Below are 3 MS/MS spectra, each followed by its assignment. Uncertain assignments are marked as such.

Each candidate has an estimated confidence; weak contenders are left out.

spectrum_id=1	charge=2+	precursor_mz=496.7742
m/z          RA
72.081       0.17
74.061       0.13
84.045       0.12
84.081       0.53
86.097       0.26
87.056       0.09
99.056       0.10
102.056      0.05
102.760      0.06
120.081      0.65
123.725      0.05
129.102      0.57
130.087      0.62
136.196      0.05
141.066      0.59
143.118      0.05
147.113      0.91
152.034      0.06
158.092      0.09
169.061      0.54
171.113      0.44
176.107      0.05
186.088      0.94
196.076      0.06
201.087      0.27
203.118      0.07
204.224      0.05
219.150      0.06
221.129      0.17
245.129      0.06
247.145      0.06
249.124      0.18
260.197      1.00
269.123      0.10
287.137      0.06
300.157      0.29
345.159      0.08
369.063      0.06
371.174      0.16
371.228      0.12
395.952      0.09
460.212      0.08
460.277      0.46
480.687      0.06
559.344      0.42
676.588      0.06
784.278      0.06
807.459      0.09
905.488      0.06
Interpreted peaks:
72.08 → Imm-V
74.06 → Imm-T
84.05 → Imm-E-18
84.08 → Imm-K-17
86.10 → Imm-L/I
87.06 → Imm-N
102.06 → Imm-E
120.08 → Imm-F
129.10 → y1-18
130.09 → y1-17
143.12 → internal VA-28
147.11 → y1
158.09 → a2
169.06 → b2-17
171.11 → internal VA
186.09 → b2
201.09 → internal AE
219.15 → internal FV-28
221.13 → internal TF-28
247.15 → internal FV
249.12 → internal TF
260.20 → y2
269.12 → b3-18
287.14 → b3
300.16 → internal VAE
371.23 → y3-18
460.28 → y4
559.34 → y5
807.46 → y7
Possible peptides:
- ANTFVAELK [0.95]

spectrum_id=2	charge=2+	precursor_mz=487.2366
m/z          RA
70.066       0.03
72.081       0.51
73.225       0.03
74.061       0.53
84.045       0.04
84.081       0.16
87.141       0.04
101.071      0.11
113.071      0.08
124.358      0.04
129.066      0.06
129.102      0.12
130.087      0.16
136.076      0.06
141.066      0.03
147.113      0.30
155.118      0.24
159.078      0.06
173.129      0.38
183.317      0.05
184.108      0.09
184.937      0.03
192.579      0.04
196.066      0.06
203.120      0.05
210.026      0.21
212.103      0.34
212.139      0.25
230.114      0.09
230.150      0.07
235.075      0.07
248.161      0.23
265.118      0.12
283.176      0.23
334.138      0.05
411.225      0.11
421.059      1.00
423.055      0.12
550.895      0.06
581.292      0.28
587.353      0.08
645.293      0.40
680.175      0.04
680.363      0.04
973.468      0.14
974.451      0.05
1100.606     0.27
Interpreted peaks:
72.08 → Imm-V
74.06 → Imm-T
84.08 → Imm-K-17
101.07 → a2
129.07 → b2
129.10 → y1-18
130.09 → y1-17
136.08 → Imm-Y
147.11 → y1
212.10 → b3-18
230.11 → b3
230.15 → y2-18
248.16 → y2
411.23 → y3
581.29 → y5-64
645.29 → y5
680.36 → y6-64
973.47 → parent
Possible peptides:
- AGTVSM[+15.9949]YTK [0.95]

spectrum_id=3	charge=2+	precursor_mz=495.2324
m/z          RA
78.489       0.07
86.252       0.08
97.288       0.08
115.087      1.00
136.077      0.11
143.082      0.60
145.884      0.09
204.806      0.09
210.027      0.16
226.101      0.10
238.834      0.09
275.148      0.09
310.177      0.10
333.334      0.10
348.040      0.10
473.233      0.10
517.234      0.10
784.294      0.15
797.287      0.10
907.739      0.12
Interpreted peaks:
115.09 → a2
136.08 → Imm-Y
143.08 → b2
310.18 → y2
473.23 → y3
517.23 → b6
Possible peptides:
- AAASTDYYK [0.40]

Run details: Sample from Mus musculus. Proteolysis: trypsin. Recorded on Q Exactive. The software merged each recognised isotope cluster into one peak at charge 1.